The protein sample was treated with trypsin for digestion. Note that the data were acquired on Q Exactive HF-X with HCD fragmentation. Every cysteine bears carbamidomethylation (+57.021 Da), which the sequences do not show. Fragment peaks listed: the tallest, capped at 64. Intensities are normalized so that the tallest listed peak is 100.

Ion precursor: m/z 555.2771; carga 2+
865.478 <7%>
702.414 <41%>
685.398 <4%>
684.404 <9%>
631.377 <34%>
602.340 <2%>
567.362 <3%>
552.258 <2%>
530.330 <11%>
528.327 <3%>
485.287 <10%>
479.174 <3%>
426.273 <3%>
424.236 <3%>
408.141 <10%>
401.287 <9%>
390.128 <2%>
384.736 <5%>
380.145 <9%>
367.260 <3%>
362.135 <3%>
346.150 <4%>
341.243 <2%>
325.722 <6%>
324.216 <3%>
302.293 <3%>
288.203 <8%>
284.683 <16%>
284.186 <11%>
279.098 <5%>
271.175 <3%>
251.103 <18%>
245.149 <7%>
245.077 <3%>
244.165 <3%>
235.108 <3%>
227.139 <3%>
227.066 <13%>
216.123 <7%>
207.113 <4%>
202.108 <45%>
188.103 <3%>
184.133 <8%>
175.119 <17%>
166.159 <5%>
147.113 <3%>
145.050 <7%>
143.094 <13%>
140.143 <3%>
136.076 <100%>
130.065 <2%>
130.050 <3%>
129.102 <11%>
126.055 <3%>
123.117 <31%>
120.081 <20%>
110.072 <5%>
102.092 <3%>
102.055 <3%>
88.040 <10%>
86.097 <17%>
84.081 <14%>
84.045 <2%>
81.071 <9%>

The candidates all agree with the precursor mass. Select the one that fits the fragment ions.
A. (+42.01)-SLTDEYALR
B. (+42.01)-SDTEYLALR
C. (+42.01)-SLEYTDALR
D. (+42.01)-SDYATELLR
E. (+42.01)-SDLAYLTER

Option D.

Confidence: high
Assigned peaks: 175.119 y(1); 288.203 y(2); 401.287 y(3); 530.330 y(4); 631.377 y(5); 702.414 y(6); 865.478 y(7); 130.050 b(1); 245.077 b(2); 408.141 b(3); 479.174 b(4); 271.175 y(2)-NH3; 684.404 y(6)-H2O; 424.236 y(7)-H2O(2+); 227.066 b(2)-H2O; 390.128 b(3)-H2O; 102.055 a(1); 380.145 a(3); 207.113 int YA-CO; 235.108 int YA; 251.103 int DY-CO; 279.098 int DY; 84.045 immonium E-H2O; 86.097 immonium L/I; 88.040 immonium D; 136.076 immonium Y